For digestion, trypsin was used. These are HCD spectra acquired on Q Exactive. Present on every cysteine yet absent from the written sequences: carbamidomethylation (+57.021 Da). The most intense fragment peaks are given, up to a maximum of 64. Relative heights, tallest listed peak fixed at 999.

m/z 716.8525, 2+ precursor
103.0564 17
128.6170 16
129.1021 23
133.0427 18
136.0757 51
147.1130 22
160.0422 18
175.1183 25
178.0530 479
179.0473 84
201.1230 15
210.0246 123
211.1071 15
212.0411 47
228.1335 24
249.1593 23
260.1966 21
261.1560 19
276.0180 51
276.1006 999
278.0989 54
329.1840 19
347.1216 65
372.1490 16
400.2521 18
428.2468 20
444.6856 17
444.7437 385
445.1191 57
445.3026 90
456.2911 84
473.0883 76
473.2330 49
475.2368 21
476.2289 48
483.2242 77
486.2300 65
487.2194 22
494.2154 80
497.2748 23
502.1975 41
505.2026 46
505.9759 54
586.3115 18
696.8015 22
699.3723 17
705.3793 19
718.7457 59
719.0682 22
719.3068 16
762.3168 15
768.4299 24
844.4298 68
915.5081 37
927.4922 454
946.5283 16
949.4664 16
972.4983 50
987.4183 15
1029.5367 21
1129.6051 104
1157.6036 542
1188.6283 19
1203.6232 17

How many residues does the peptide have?
13 residues long.

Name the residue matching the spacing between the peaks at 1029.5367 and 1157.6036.
gap=128.0669; residue=glutamine (Q); residue mass=128.0586

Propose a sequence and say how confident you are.
- SVLRPSQFGGQPC (very strong, 98%)

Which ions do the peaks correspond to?
immonium C(cam)	133.0427
y1	179.0473
y2	276.1006
b4	456.2911
b7	768.4299
b8	915.5081
b10	1029.5367
a11	1129.6051
b11	1157.6036

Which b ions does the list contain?
b4, b7, b8, b10 and b11.

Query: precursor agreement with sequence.
The calculated value is m/z 716.8537, and the resulting error is -1.7 ppm.